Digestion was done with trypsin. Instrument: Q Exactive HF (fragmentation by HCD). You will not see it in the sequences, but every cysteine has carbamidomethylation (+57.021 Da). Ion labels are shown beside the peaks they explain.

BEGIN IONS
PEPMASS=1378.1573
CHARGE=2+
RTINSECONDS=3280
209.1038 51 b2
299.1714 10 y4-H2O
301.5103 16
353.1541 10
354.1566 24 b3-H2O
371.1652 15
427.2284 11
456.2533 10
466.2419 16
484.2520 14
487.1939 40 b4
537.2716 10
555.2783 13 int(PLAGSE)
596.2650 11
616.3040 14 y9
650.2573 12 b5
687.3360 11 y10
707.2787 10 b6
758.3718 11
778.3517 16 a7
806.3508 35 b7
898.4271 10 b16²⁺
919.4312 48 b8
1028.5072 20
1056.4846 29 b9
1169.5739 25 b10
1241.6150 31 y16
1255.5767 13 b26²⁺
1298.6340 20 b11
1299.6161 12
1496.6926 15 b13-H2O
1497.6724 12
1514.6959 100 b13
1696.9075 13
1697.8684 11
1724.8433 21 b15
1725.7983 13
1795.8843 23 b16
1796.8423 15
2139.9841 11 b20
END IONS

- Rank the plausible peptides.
  HAYDYGVIHLETDPLAGSEAGGAGGALGG (prob. 99%)